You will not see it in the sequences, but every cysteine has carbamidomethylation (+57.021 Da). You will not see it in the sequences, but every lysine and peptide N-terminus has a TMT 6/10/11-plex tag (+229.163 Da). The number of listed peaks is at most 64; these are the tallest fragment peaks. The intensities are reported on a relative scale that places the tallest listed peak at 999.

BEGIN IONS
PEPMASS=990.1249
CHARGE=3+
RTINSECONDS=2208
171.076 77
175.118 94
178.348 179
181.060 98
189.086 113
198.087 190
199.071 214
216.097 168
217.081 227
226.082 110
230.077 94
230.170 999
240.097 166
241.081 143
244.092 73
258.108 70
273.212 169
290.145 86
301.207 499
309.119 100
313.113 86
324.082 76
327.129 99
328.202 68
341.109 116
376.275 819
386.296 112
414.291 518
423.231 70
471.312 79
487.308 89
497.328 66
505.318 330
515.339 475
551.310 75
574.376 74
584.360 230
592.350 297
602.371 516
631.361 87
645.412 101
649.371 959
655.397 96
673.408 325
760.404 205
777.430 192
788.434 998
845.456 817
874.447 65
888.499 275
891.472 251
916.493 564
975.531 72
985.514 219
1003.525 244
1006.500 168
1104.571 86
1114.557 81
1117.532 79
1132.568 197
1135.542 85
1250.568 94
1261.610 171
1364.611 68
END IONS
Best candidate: ALTSADGASEEQSQNDEDNQGSEK
Match probability: 0.99
Not ruled out: none in contention
Molecular formula: C112[13C]8H192N32[15N]2O53
Theoretical neutral mass: 2967.3583 Da
Precursor mass error: -1.8 ppm
Cleavages seen: 21 of 23
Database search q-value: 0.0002
Protein's organism: Homo sapiens
Precursor neutral mass: 2967.353 Da
Fragment annotation: 171.076 [TS-H2O internal] | 189.086 [TS internal] | 198.087 [QS-H2O internal] | 199.071 [SE-H2O internal] | 216.097 [QS internal] | 217.081 [SE internal] | 230.077 [ND internal] | 230.170 [intact tag] | 240.097 [EQ-H2O internal] | 244.092 [ADG internal] | 258.108 [EQ internal] | 273.212 [a1] | 301.207 [b1] | 376.275 [y1] | 386.296 [a2] | 414.291 [b2] | 487.308 [y2-H2O] | 497.328 [b3-H2O] | 505.318 [y2] | 515.339 [b3] | 574.376 [a4] | 584.360 [b4-H2O] | 592.350 [y3] | 602.371 [b4] | 631.361 [y4-H2O] | 645.412 [a5] | 649.371 [y4] | 655.397 [b5-H2O] | 673.408 [b5] | 760.404 [y5-NH3] | 777.430 [y5] | 788.434 [b6] | 845.456 [b7] | 874.447 [y6-NH3] | 888.499 [a8] | 891.472 [y6] | 916.493 [b8] | 975.531 [a9] | 985.514 [b9-H2O] | 1003.525 [b9] | 1006.500 [y7] | 1104.571 [a10] | 1114.557 [b10-H2O] | 1117.532 [y8-H2O] | 1132.568 [b10] | 1135.542 [y8] | 1250.568 [y9] | 1261.610 [b11] | 1364.611 [y10]

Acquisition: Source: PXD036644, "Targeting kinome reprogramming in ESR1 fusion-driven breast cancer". The study covers Homo sapiens and Mus musculus. The sample: material: patient-derived xenograft tumor; clinical group: ER-positive breast cancer; fraction: 05. Enzymatic digestion was performed using trypsin. Instrument and fragmentation method: LTQ Orbitrap, HCD.